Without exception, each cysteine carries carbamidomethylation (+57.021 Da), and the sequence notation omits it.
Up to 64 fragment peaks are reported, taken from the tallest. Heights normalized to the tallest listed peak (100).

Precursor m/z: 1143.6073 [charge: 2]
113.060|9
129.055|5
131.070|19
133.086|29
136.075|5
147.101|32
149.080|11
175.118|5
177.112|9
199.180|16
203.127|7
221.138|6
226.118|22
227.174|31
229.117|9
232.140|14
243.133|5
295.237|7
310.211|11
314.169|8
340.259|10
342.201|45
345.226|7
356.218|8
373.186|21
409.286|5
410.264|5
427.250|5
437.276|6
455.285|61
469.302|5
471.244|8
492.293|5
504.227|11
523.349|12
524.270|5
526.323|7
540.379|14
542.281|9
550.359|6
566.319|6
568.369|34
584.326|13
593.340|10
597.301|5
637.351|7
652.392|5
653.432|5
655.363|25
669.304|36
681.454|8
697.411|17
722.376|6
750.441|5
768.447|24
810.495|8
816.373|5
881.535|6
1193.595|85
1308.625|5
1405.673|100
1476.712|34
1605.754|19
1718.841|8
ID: LLLDLLEAPDPCTLETFLGR (confident)
Theoretical neutral mass: 2285.1977 Da
Mass error: +1.0 ppm
Share of listed intensity explained: 58%
Bonds covered: 15 of 19
Stretches of unproven order: P11-L14
Fragment matches:
ion	m/z
y12	1405.673
y10	1193.595
b4	455.285
int LLD	342.201
b5	568.369
y13	1476.712
b2	227.174
y14	1605.754
a2	199.180
y2	232.140
y5	593.340
b3	340.259
int LD	229.117
y15	1718.841
int DLLE	471.244
int LEA	314.169
int LLE	356.218
b7	810.495
b6	681.454
y3	345.226
b8	881.535
b4-H2O	437.276
b5-H2O	550.359
y6	722.376
y10 2+	597.301
y4	492.293
y11	1308.625
int LE	243.133
y1	175.118

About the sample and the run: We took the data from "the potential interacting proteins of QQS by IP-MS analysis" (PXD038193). Sample origin: Arabidopsis thaliana. The sample: material: anthers; time: flower stage 12-15; genotype: wild type; extract: anti-FLAG immunoprecipitation. Proteolysis was carried out with trypsin. Acquisition details: instrument LTQ, fragmentation HCD.